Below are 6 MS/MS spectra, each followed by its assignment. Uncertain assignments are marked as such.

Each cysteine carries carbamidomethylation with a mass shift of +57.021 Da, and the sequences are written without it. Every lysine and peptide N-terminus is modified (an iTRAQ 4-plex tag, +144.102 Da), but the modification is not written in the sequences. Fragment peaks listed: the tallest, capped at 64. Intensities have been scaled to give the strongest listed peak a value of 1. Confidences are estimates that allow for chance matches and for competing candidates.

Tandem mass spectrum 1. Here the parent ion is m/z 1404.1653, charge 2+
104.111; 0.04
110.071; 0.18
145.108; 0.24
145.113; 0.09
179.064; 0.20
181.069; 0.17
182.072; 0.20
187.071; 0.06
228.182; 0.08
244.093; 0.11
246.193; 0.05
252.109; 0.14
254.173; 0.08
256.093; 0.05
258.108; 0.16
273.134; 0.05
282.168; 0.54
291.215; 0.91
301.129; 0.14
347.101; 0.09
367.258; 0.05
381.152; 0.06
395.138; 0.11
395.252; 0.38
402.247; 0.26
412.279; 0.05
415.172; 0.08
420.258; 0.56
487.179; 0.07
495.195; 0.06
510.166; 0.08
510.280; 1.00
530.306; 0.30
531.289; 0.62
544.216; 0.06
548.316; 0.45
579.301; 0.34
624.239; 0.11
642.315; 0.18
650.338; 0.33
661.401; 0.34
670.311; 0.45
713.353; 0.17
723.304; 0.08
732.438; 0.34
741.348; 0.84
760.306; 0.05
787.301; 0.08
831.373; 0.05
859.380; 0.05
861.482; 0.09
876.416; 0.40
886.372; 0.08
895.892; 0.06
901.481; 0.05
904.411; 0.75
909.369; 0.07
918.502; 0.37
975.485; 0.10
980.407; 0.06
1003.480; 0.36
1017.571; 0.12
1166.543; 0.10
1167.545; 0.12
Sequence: HIDCAYVYHN[Deamidated]ENEVGEAIQEK
ID confidence: about even
Not ruled out: HIDCAYVYHNEN[Deamidated]EVGEAIQEK [less likely]; HIDCAYVYHNENEVGEAIQEK selected as M+1 [less likely]
Peak annotations under the best match:
110.071  H immonium
145.108  whole tag
187.071  internal GE
244.093  internal EN
254.173  a1
258.108  internal QE
273.134  internal YH-CO
282.168  b1
291.215  y1
301.129  internal YH
347.101  internal DCA
367.258  a2
395.138  internal CAY
395.252  b2
402.247  y2-H2O
420.258  y2
510.166  internal DCAY
510.280  b3
530.306  y3-H2O
531.289  y3-NH3
548.316  y3
642.315  a4
661.401  y4
670.311  b4
713.353  a5
732.438  y5
741.348  b5
861.482  y6
876.416  a6
901.481  y7-NH3
904.411  b6
918.502  y7
975.485  a7
1003.480  b7
1017.571  y8
1166.543  b8
1167.545  b8 isotope

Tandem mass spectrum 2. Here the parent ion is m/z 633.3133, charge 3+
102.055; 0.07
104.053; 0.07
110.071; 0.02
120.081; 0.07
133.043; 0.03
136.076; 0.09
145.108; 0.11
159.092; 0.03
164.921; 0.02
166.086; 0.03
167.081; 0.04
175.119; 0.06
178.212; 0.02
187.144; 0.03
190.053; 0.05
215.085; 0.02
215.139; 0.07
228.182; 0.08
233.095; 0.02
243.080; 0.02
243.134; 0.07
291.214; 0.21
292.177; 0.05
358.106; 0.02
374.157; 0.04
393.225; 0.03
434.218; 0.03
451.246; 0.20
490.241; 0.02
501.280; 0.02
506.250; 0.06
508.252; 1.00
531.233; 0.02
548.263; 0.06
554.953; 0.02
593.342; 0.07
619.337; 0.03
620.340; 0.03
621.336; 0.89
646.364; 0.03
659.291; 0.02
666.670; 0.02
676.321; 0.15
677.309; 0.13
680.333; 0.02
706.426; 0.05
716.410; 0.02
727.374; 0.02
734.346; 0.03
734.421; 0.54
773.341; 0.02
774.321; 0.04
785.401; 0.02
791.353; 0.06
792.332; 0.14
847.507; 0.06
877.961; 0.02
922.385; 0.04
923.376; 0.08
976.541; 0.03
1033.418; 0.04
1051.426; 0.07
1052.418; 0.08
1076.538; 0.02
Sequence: FTDLLLEMDE[Dehydrated]NCK
ID confidence: more likely than not
Not ruled out: FTDLLLEMD[Dehydrated]ENCK [less likely]
The peaks do not settle the modification site.
Peak annotations under the best match:
102.055  E immonium
104.053  M immonium
120.081  F immonium
133.043  C(cam) immonium
145.108  whole tag
215.139  internal LE-CO
243.134  internal LE
291.214  y1
292.177  b1
358.106  internal MDE[Dehydrated]
393.225  b2
434.218  y2-NH3
451.246  y2
490.241  b3-H2O
508.252  b3
548.263  y3-NH3
593.342  a4
621.336  b4
659.291  y4-NH3
676.321  y4
706.426  a5
716.410  b5-H2O
734.421  b5
773.341  y5-H2O
774.321  y5-NH3
791.353  y5
847.507  b6
922.385  y6
976.541  b7
1033.418  y7-H2O
1051.426  y7

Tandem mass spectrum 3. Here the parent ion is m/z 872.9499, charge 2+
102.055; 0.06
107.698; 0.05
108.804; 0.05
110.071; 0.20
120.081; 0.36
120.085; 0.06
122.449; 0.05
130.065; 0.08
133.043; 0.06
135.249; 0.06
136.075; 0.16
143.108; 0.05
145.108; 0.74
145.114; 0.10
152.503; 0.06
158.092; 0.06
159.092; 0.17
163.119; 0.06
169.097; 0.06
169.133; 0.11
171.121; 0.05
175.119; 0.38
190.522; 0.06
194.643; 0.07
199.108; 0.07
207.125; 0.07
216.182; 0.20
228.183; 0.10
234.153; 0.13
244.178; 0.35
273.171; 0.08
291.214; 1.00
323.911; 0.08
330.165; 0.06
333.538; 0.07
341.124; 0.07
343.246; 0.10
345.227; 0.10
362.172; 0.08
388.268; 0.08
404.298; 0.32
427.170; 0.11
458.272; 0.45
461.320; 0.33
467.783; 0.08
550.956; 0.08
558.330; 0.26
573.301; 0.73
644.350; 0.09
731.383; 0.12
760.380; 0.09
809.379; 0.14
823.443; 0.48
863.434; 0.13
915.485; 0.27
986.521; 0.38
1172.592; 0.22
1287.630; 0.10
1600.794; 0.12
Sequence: VVDDWAND[Dehydrated]GWGLK
ID confidence: highly likely
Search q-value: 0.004
Peak annotations:
145.108  whole tag
159.092  W immonium
216.182  a1
244.178  b1
291.214  y1
341.124  internal D[Dehydrated]GW
343.246  b2
404.298  y2
458.272  b3
461.320  y3
573.301  b4
915.485  y7
986.521  y8
1172.592  y9
1287.630  y10

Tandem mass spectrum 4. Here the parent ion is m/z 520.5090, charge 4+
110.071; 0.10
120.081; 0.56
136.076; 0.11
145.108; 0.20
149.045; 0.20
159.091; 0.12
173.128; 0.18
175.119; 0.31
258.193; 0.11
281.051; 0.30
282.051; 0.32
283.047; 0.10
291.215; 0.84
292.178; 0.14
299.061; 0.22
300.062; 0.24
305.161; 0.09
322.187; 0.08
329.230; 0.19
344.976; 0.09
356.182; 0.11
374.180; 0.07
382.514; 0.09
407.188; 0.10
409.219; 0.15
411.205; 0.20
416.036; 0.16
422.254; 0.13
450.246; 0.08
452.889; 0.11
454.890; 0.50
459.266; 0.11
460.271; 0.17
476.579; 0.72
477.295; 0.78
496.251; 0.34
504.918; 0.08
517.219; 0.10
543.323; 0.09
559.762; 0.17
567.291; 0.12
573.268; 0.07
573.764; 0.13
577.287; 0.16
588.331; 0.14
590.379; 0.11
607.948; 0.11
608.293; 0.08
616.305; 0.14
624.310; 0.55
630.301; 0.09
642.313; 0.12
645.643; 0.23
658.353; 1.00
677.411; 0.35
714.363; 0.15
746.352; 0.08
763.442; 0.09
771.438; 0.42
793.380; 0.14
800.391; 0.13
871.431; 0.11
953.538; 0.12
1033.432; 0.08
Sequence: LAMQEFMILPVGASSFR with a calcium ion in place of two protons (+37.947 Da) (unlocalised)
ID confidence: highly likely
Peak annotations:
120.081  F immonium
145.108  whole tag
175.119  y1
258.193  b1
305.161  y2-NH3
322.187  y2
329.230  b2
409.219  y3
460.271  b3
496.251  y4
567.291  y5
588.331  b4
624.310  y6
746.352  y13++
1033.432  b7

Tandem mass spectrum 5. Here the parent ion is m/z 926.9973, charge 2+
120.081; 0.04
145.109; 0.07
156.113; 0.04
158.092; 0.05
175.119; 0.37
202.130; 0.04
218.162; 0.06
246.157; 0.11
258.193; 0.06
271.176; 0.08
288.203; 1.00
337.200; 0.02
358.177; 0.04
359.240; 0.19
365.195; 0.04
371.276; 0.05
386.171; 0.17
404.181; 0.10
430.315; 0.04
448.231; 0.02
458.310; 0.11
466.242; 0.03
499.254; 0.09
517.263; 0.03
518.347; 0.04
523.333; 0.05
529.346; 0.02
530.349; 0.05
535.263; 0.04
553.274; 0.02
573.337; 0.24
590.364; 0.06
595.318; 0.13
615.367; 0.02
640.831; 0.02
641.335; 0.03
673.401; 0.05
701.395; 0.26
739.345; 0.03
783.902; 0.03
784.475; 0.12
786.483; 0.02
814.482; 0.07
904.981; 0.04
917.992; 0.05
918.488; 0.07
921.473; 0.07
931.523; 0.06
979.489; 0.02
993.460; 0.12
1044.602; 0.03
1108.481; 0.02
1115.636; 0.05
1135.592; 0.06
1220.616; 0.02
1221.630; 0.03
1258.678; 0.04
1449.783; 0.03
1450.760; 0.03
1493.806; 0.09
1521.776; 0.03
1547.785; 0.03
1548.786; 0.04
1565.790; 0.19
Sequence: no peptide assigned

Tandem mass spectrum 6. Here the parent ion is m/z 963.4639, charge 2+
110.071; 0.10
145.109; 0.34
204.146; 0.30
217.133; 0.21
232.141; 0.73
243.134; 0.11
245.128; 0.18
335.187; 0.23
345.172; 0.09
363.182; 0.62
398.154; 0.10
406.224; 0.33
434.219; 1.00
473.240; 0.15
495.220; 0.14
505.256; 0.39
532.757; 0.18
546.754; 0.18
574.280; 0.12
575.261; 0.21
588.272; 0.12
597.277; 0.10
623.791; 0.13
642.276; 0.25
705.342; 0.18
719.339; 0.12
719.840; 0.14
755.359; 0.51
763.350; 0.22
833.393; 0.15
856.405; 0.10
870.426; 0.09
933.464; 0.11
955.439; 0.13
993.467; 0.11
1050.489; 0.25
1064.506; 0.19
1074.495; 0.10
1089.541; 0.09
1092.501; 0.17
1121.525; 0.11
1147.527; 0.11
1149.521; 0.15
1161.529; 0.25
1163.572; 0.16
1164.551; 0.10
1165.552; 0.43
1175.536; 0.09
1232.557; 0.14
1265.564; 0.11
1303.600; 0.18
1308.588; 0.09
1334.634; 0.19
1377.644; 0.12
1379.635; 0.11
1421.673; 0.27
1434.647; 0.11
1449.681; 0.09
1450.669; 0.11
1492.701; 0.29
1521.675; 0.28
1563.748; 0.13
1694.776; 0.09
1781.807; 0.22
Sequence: SMAASGNLGHTPFLDEL, carrying a sodium ion in place of a proton (+21.982 Da) at an undetermined site
ID confidence: highly likely
Peak annotations:
110.071  H immonium
145.109  whole tag
204.146  a1
217.133  internal PF-CO
232.141  b1
243.134  y2-H2O
245.128  internal PF
335.187  a2
345.172  b2-H2O
363.182  b2
398.154  y3
406.224  a3
434.219  b3
495.220  internal PFLD[Cation:Na]
505.256  b4
574.280  b5-H2O
755.359  y6
763.350  b7
833.393  b15++
856.405  y7
933.464  b9
993.467  y8
1050.489  y9
1163.572  y10
1334.634  y12
1421.673  y13
1492.701  y14
1563.748  y15
1694.776  y16

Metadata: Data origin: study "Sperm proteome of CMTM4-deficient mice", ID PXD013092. The sample analysed here came from Mus musculus. The proteins had been digested by trypsin. Mass spectrometer: Q Exactive.